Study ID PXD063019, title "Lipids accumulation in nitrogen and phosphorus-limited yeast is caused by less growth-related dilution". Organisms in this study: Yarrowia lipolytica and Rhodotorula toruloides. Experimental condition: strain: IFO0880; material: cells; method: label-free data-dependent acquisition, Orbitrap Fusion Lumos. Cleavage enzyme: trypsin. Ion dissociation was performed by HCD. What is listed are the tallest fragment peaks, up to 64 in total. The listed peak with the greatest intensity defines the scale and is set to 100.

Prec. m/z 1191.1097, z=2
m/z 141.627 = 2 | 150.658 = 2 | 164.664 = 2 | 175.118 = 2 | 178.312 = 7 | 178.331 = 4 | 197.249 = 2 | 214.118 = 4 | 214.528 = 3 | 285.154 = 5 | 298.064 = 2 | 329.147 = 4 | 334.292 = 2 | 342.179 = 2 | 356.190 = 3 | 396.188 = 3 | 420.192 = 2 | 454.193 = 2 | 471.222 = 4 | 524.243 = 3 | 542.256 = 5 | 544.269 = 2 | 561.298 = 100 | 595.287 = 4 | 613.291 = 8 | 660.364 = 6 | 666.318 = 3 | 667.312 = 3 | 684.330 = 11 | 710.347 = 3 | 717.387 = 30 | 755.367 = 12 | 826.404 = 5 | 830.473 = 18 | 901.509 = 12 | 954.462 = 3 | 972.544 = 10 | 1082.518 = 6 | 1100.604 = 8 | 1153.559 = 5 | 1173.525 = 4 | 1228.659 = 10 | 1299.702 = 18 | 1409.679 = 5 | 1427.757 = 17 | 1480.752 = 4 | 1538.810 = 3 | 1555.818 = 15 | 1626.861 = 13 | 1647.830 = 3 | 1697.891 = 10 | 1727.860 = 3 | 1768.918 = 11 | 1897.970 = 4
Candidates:
- AAAAAQEAAAQQAQQAALGVPSTTR, 0.99
Calculated mass: 2380.2095 Da | Precursor mass error: -2.0 ppm | Intensity explained: 85% | Cleavages seen: 19 of 24 | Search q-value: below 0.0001 | Protein: Nascent polypeptide-associated complex subunit alpha-like UBA domain-containing protein (AAT19DRAFT_15601, A0A2T0A7P1) | Organism: Rhodotorula toruloides | Residues whose order the peaks leave open: P21-T24
What each peak is: 561.298 = y5 | 717.387 = y7 | 830.473 = y8 | 1299.702 = y13 | 1427.757 = y14 | 1555.818 = y15 | 1626.861 = y16 | 755.367 = b9 | 901.509 = y9 | 684.330 = b8 | 1768.918 = y18 | 1697.891 = y17 | 972.544 = y10 | 1228.659 = y12 | 613.291 = b7 | 1100.604 = y11 | 1082.518 = b12 | 660.364 = y6 | 826.404 = b10 | 285.154 = b4 | 1153.559 = b13 | 1409.679 = b15 | 329.147 = int(AQE) | 214.118 = b3 | 1897.970 = y19 | 595.287 = b7-H2O | 356.190 = b5 | 954.462 = b11 | 666.318 = b8-H2O | 544.269 = y5-NH3 | 342.179 = int(AAAQ) | 175.118 = y1